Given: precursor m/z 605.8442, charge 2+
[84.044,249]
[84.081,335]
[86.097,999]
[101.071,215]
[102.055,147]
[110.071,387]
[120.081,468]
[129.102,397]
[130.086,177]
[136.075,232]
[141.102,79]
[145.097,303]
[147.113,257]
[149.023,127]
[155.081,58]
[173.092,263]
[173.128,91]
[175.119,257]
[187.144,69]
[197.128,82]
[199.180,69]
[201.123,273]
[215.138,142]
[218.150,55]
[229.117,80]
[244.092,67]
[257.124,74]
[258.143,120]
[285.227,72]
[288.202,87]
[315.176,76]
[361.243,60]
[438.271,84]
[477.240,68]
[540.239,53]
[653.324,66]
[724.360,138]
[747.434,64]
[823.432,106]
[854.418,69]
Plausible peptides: {"DLSSHLAVIQK": "99%"}
Modifications: none
Molecular formula: C53H91N15O17
Mass error: +1.7 ppm
Bonds covered: 6 of 10
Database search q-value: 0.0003
Protein: Syntaxin-12, putative (G4LZ54)
Fragment assignments:
[84.044,249] Imm-Q-NH3
[84.081,335] Imm-K-NH3
[86.097,999] Imm-L/I
[101.071,215] Imm-Q
[102.055,147] ?
[110.071,387] Imm-H
[120.081,468] ?
[129.102,397] y1-H2O
[130.086,177] y1-NH3
[136.075,232] ?
[141.102,79] ?
[145.097,303] ?
[147.113,257] y1
[149.023,127] ?
[155.081,58] ?
[173.092,263] ?
[173.128,91] ?
[175.119,257] ?
[187.144,69] ?
[197.128,82] ?
[199.180,69] ?
[201.123,273] a2
[215.138,142] ?
[218.150,55] ?
[229.117,80] b2
[244.092,67] ?
[257.124,74] ?
[258.143,120] y2-NH3
[285.227,72] ?
[288.202,87] ?
[315.176,76] ?
[361.243,60] ?
[438.271,84] ?
[477.240,68] ?
[540.239,53] b5
[653.324,66] b6
[724.360,138] b7
[747.434,64] ?
[823.432,106] b8
[854.418,69] ?

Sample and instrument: Material from Schistosoma mansoni was analysed. Conditions of this sample: material: male head; time: adult, 45 days after mouse infection; sex: male. The sample was digested using trypsin.